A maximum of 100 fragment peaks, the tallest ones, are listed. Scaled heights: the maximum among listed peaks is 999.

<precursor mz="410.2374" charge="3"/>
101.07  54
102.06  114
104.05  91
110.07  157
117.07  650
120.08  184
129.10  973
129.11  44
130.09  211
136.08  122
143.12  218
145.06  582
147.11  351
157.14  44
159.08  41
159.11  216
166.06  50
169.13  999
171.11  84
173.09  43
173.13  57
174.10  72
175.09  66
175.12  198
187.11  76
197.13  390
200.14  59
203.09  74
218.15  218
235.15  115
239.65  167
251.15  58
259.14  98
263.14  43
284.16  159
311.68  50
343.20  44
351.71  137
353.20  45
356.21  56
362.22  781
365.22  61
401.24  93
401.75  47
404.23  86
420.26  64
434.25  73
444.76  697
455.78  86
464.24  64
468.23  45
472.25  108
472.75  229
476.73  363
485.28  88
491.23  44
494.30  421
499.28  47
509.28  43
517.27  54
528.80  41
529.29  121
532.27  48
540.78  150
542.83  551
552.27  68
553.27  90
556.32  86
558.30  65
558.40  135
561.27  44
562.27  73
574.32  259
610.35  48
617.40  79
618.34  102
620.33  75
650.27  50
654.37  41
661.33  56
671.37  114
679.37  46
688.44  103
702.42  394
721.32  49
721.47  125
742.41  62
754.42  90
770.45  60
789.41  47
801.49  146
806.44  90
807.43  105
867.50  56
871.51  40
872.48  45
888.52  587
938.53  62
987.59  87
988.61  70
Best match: GSPVSVKENIAK
Conf.: 99%
Alternatives: -
Modifications: none
Formula: C53H93N15O18
Calculated mass: 1227.6823 Da
Intensity explained: 50%
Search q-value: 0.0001
Observed mass: 1227.690 Da
Order taken from the database: G1-S2, E8-I10
Assigned peaks: {"147.11": "y1", "218.15": "y2", "574.32": "y5", "702.42": "y6", "351.71": "y6 2+", "801.49": "y7", "401.24": "y7 2+", "888.52": "y8", "444.76": "y8 2+", "987.59": "y9", "494.30": "y9 2+", "542.83": "y10 2+", "362.22": "y10 3+", "145.06": "b2", "129.10": "y1-H2O", "130.09": "y1-NH3", "200.14": "y2-H2O", "556.32": "y5-H2O", "343.20": "y6-NH3 2+", "117.07": "a2", "404.23": "precursor-H2O 3+", "284.16": "SPV internal", "102.06": "Imm-E"}

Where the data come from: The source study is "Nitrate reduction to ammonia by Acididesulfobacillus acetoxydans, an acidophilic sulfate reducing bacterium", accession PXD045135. Species: Acididesulfobacillus acetoxydans. Sample details: strain: DSM 29876; material: cells; medium: anoxic basal medium with glycerol and yeast extract; time: mid-exponential phase; treatment: sulfate as electron acceptor (20 mM sulfate). The peptides come from proteins digested with trypsin. Acquisition details: instrument Orbitrap Exploris 480, fragmentation HCD.